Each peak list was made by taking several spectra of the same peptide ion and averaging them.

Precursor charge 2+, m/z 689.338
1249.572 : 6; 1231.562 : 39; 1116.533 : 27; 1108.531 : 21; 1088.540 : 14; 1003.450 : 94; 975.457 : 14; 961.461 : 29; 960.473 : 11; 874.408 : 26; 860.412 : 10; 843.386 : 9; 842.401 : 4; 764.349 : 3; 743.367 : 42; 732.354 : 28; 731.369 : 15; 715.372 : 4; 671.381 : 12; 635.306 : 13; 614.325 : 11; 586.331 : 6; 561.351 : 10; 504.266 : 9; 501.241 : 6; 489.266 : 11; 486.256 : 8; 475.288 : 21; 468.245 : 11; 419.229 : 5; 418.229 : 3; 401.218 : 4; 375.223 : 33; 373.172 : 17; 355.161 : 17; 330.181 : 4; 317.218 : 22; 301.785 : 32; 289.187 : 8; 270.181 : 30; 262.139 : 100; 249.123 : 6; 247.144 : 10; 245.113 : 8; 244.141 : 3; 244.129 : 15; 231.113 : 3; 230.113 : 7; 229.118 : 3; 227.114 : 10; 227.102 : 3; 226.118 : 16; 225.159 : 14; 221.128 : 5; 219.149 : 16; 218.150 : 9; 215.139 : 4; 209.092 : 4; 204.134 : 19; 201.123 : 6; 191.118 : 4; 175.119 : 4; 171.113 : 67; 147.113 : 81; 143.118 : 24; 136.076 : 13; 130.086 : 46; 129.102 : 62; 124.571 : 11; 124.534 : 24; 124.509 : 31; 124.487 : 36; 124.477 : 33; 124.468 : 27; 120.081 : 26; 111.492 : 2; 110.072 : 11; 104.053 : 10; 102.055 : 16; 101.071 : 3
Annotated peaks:
| m/z | ion |
|---|---|
| 101.071 | Q immonium |
| 102.055 | E immonium |
| 104.053 | M immonium |
| 129.102 | y1-H2O |
| 130.086 | y1-NH3 |
| 147.113 | y1 |
| 201.123 | internal ID-CO |
| 227.114 | b2-NH3 |
| 229.118 | internal ID |
| 244.129 | y2-H2O |
| 244.141 | b2 |
| 245.113 | y2-NH3 |
| 262.139 | y2 |
| 375.223 | y3 |
| 486.256 | y4-H2O |
| 501.241 | b4 |
| 504.266 | y4 |
| 586.331 | a5 |
| 614.325 | b5 |
| 635.306 | y5 |
| 715.372 | a6 |
| 743.367 | b6 |
| 764.349 | y6 |
| 860.412 | y7-NH3 |
| 874.408 | b7 |
| 975.457 | a8 |
| 1003.450 | b8 |
| 1088.540 | a9 |
| 1116.533 | b9 |
| 1231.562 | b10 |
Candidates: {"SREQLEMEIDK": 0.99}
Calculated monoisotopic mass: 1376.6606 Da
Explained intensity: 49%
Bond coverage: 8 of 10
Protein: Amino-acid acetyltransferase (argA, P0A6C5)
Residues whose order the peaks leave open: S1-R2, E3-Q4

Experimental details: Species: Escherichia coli. The peptide ions were fragmented by HCD.